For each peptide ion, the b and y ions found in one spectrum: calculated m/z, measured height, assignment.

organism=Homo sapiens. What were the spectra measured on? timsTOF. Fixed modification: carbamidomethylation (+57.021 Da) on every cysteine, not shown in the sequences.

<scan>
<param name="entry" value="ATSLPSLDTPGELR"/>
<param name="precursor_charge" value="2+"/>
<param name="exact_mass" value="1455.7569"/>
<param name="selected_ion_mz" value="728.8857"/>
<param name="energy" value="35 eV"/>
<productMz>288.203 373.208 571.320 672.367 785.404 787.394 886.452 900.479 987.511 1084.563</productMz>
<i>48 44 54 56 52 100 29 31 29 69</i>
<ion>"y2" "b4" "y5" "y6" "b8" "y7" "b9" "y8" "y9" "y10"</ion>
</scan>

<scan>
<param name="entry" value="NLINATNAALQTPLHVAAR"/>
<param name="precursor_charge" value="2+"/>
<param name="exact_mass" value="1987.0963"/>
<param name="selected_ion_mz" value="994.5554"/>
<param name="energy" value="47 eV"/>
<productMz>228.134 246.156 317.193 341.218 455.261 526.298 741.389 763.457 812.426 864.505 883.463 992.564 996.547 1105.648 1124.606 1176.685 1225.654 1247.722 1361.765 1462.812 1647.893</productMz>
<i>54 67 64 70 52 70 47 79 54 36 86 100 66 22 24 32 32 40 30 37 34</i>
<ion>"b2" "y2" "y3" "b3" "b4" "b5" "b7" "y7" "b8" "y8" "b9" "y9" "b10" "y10" "b11" "y11" "b12" "y12" "y13" "y14" "y16"</ion>
</scan>

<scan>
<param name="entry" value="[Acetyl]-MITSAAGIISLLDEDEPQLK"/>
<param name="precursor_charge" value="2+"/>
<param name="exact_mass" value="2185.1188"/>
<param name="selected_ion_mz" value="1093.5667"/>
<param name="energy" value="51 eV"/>
<productMz>260.197 287.142 388.190 388.255 475.222 485.308 546.259 614.351 617.296 674.318 729.378 787.402 858.420 900.486 973.447 987.518 1086.531 1100.602 1199.615 1213.686 1286.647 1399.731 1512.816 1569.837 1640.874</productMz>
<i>6 15 39 7 21 44 42 30 59 100 14 54 14 20 28 7 25 9 5 6 29 21 4 3 8</i>
<ion>"y2" "b2" "b3" "y3" "b4" "y4" "b5" "y5" "b6" "b7" "y6" "b8" "y7" "b9" "y8" "b10" "y9" "b11" "y10" "b12" "y11" "y12" "y13" "y14" "y15"</ion>
</scan>

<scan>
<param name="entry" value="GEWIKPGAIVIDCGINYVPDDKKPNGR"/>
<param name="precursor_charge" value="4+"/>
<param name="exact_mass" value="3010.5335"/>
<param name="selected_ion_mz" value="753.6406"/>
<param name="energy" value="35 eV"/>
<productMz>350.217 373.151 407.730 443.236 476.766 486.235 513.770 526.300 563.304 571.331 582.842 644.836 699.426 701.857 711.382 758.399 768.404 786.910 814.453 839.441 866.925 924.439 943.977 952.525 980.981 1026.533 1030.515 1051.594 1125.601 1164.678 1199.613 1279.704 1288.664 1496.757 1515.791 1609.841</productMz>
<i>33 14 82 18 41 14 60 25 68 40 33 60 35 44 20 54 12 42 27 49 50 58 30 100 67 55 52 11 11 22 33 23 17 15 16 9</i>
<ion>"y6++" "b3" "y7++" "y4" "b9++" "b4" "y9++" "b10++" "y10++" "y5" "b11++" "y11++" "y6" "y12++" "b6" "y13++" "b7" "y14++" "y7" "b8" "y15++" "y16++" "b17++" "b9" "y17++" "y9" "y18++" "b10" "y10" "b11" "y22++" "b12" "y11" "b14" "y13" "b15"</ion>
</scan>

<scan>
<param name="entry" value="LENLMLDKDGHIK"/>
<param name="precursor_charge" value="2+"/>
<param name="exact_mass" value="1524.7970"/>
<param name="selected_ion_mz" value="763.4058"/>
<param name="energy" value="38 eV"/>
<productMz>243.134 357.177 470.261 601.301 697.399 714.385 812.426 925.510 1056.551 1072.534 1169.635 1283.678</productMz>
<i>89 72 46 79 100 35 77 91 56 70 30 45</i>
<ion>"b2" "b3" "b4" "b5" "y6" "b6" "y7" "y8" "y9" "b9" "y10" "y11"</ion>
</scan>

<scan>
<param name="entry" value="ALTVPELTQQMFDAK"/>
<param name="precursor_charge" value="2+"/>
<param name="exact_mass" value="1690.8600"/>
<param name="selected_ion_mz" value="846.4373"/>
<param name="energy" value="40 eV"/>
<productMz>185.128 218.150 286.176 333.177 385.245 480.245 482.297 611.286 611.340 724.424 739.344 825.472 867.403 953.530 968.451 1081.535 1081.589 1210.577 1212.629 1307.630 1359.698 1406.698 1474.725 1507.746 1545.762</productMz>
<i>1 3 63 5 20 10 2 5 1 3 8 1 9 1 16 11 1 6 2 100 1 4 1 3 1</i>
<ion>"b2" "y2" "b3" "y3" "b4" "y4" "b5" "y5" "b6" "b7" "y6" "b8" "y7" "b9" "y8" "y9" "b10" "y10" "b11" "y11" "b12" "y12" "b13" "y13" "b14"</ion>
</scan>

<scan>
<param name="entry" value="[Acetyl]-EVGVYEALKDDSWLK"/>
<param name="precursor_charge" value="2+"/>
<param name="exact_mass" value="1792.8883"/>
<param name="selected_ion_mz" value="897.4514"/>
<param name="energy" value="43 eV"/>
<productMz>260.197 328.150 427.219 446.276 533.308 648.335 719.325 763.362 790.362 891.457 903.446 1004.541 1075.578 1146.568 1204.621 1261.595 1348.627 1367.684 1534.706</productMz>
<i>47 52 82 74 41 62 67 100 45 84 40 21 17 17 42 40 23 62 38</i>
<ion>"y2" "b3" "b4" "y3" "y4" "y5" "b6" "y6" "b7" "y7" "b8" "y8" "y9" "b10" "y10" "b11" "b12" "y11" "b13"</ion>
</scan>

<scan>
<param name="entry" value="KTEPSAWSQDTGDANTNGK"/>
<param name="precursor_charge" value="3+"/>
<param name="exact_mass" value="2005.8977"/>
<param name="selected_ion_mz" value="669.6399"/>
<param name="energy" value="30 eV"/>
<productMz>230.150 359.193 400.701 419.225 439.204 444.217 456.245 496.718 508.246 533.268 543.277 560.747 565.759 604.263 604.305 614.314 616.283 644.794 697.303 719.332 732.821 737.826 776.337 776.353 800.394 824.864 877.401 887.426 930.903 992.428 1015.484 1120.487 1130.511 1207.519 1231.559</productMz>
<i>39 62 88 53 80 85 31 100 33 54 29 29 25 44 36 92 49 82 55 33 47 83 45 77 86 59 25 38 32 30 34 45 50 50 27</i>
<ion>"b2" "b3" "b7++" "y4" "y9++" "b8++" "b4" "y10++" "b9++" "y5" "b5" "y11++" "b10++" "y12++" "y6" "b6" "b11++" "b12++" "y13++" "y7" "y14++" "b14++" "y15++" "y8" "b7" "y16++" "y9" "b8" "b18++" "y10" "b9" "y11" "b10" "y12" "b11"</ion>
</scan>

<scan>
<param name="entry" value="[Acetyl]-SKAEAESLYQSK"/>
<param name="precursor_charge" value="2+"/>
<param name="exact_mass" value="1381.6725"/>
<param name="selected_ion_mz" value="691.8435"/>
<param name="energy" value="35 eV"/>
<productMz>329.182 362.203 458.225 525.267 529.262 658.304 725.383 745.336 854.425 925.463 1054.505 1125.542</productMz>
<i>54 60 60 32 58 38 100 65 50 26 30 83</i>
<ion>"b3" "y3" "b4" "y4" "b5" "b6" "y6" "b7" "y7" "y8" "y9" "y10"</ion>
</scan>

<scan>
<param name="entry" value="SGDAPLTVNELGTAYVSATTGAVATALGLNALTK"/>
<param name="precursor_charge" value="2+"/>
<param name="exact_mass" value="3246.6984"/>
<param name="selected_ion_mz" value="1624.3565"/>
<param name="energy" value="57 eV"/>
<productMz>361.245 716.430 741.378 829.514 1072.636 1097.547</productMz>
<i>100 43 89 35 49 44</i>
<ion>"y3" "y7" "b8" "y8" "y11" "b11"</ion>
</scan>

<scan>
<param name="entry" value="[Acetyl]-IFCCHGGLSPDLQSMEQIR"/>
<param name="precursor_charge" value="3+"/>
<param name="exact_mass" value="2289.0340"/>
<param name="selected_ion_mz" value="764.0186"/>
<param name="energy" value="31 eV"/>
<productMz>303.170 380.649 416.262 446.221 463.201 494.212 502.763 537.728 545.304 586.255 608.803 643.768 652.319 676.345 700.310 708.861 737.372 760.291 763.377 764.340 817.312 874.333 891.435 914.427 987.418 994.443 1004.519 1058.469 1074.450 1119.546 1216.599 1286.529 1399.613</productMz>
<i>39 41 29 71 60 20 40 63 48 44 80 48 46 39 82 45 48 37 100 32 38 32 30 47 21 45 29 38 31 24 20 12 15</i>
<ion>"b2" "b5++" "y3" "y7++" "b3" "b8++" "y8++" "b9++" "y4" "b10++" "y10++" "b11++" "y11++" "y5" "b12++" "y12++" "y13++" "b5" "y6" "b13++" "b6" "b7" "y7" "y16++" "b8" "y17++" "y8" "b18++" "b9" "y9" "y10" "b11" "b12"</ion>
</scan>

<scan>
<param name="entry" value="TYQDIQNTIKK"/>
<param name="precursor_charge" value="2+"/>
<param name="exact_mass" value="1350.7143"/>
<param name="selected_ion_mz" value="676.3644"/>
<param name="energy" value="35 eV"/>
<productMz>265.118 275.208 388.292 393.177 508.204 603.382 621.288 731.441 749.346 844.525 959.552 1087.611 1205.616 1250.674</productMz>
<i>28 55 52 31 33 51 64 41 100 47 42 41 44 29</i>
<ion>"b2" "y2" "y3" "b3" "b4" "y5" "b5" "y6" "b6" "y7" "y8" "y9" "b10" "y10"</ion>
</scan>

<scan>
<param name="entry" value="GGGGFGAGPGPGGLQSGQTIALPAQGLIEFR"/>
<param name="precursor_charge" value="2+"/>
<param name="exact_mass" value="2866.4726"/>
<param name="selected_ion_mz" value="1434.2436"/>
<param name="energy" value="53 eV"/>
<productMz>451.230 564.314 715.316 734.420 1030.568 1214.689 1439.666</productMz>
<i>74 62 56 100 43 75 52</i>
<ion>"y3" "y4" "b10" "y6" "y9" "y11" "b18"</ion>
</scan>